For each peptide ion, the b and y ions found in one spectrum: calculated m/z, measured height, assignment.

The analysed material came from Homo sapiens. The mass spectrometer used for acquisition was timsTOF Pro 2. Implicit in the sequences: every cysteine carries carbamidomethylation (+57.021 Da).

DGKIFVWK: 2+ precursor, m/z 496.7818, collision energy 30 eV
333.192   74% y2
414.235   48% b4
432.261   100% y3
561.303   88% b5
579.329   71% y4
660.372   61% b6
692.413   68% y5
846.451   54% b7

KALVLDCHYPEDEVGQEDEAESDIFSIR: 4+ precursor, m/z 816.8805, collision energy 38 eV
288.203   43% y2
375.235   28% y3
419.227   26% y7(2+)
469.250   36% b8(2+)
483.748   39% y8(2+)
519.267   48% y9(2+)
522.303   56% y4
550.781   19% b9(2+)
583.788   30% y10(2+)
599.308   44% b10(2+)
635.388   41% y5
640.403   22% b6
641.302   70% y11(2+)
663.829   27% b11(2+)
721.343   34% b12(2+)
750.414   53% y6
769.852   22% y13(2+)
785.864   49% b13(2+)
835.398   43% b14(2+)
837.446   100% y7
863.909   31% b15(2+)
927.938   44% b16(2+)
937.492   8% b8
966.489   31% y8
992.459   55% b17(2+)
1037.526   27% y9
1049.973   22% b18(2+)
1100.556   22% b9
1114.494   42% b19(2+)
1150.013   3% b20(2+)
1166.569   21% y10
1214.534   21% b21(2+)
1281.596   11% y11
1315.564   17% b23(2+)
1326.651   10% b11
1441.678   13% b12

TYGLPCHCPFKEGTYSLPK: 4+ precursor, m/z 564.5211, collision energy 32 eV
244.166   75% y2
265.118   49% b2
322.140   48% b3
444.282   72% y4
607.345   72% y5
633.840   73% y11(2+)
708.393   44% y6
713.855   51% y12(2+)
765.414   83% y7
782.385   63% y13(2+)
862.400   100% y14(2+)
894.457   90% y8
910.927   52% y15(2+)
1022.552   72% y9
1266.673   12% y11
1426.703   20% y12

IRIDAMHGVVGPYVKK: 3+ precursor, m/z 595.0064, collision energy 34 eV
275.208   35% y2
419.224   35% b7(2+)
447.734   76% b8(2+)
497.269   37% b9(2+)
498.303   14% b4
542.319   45% y10(2+)
546.803   57% b10(2+)
569.341   27% b5
575.313   57% b11(2+)
623.840   8% b12(2+)
634.392   30% y5
643.358   24% y12(2+)
691.414   28% y6
700.381   100% b6
705.372   42% b13(2+)
754.906   53% b14(2+)
790.482   28% y7
818.953   29% b15(2+)
837.440   24% b7
889.551   21% y8
894.461   20% b8
946.572   31% y9
993.530   29% b9
1083.631   33% y10
1092.598   23% b10
1149.620   19% b11